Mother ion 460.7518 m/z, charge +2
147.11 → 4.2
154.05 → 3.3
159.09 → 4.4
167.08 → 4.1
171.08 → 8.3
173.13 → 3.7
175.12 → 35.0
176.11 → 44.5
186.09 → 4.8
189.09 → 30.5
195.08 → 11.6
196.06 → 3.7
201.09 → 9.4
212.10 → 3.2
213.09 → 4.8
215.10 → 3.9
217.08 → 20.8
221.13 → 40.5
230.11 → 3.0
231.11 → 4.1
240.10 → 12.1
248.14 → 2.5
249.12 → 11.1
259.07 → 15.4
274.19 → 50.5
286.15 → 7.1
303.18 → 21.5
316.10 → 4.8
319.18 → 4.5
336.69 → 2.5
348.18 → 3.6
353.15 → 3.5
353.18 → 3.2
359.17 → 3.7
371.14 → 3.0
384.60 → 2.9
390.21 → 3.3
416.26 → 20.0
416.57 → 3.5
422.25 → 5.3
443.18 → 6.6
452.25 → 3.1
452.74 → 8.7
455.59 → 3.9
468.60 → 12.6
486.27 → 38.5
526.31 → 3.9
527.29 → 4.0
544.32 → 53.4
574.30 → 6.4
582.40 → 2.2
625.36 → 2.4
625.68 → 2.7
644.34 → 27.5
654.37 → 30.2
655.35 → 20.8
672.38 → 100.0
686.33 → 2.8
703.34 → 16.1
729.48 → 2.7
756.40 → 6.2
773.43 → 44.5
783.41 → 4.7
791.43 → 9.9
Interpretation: FTQQLQR
Posterior probability: 0.99
Modifications: none
Chemical formula: C40H65N13O12
Precursor error: +1.6 ppm
Matched intensity: 45%
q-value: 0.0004
From protein: Pseudouridylate synthase RPUSD4, mitochondrial (Rpusd4, Q9CWX4)
Location: 79-85
Taxon: Mus musculus
Observed mass: 919.489 Da
Residues the ladder does not order: none
Ions assigned: 175.12 [y1] | 212.10 [TQ-H2O internal] | 221.13 [a2] | 230.11 [TQ internal] | 231.11 [b2-H2O] | 249.12 [b2] | 286.15 [y2-NH3] | 303.18 [y2] | 336.69 [y5(2+)] | 359.17 [b3-H2O] | 416.26 [y3] | 526.31 [y4-H2O] | 527.29 [y4-NH3] | 544.32 [y4] | 655.35 [y5-NH3] | 672.38 [y5] | 756.40 [y6-NH3] | 773.43 [y6]

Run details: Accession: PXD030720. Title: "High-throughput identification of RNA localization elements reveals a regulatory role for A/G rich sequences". This one is from Mus musculus. Conditions of this sample: material: RNA pull-down eluate from differentiated neuronal cell lysate; extract: desthiobiotinylated RNA affinity purification. Enzyme used for proteolysis: trypsin. Data acquired on Q Exactive HF. Processing: isotope clusters collapsed and converted to charge 1; other peaks left as measured.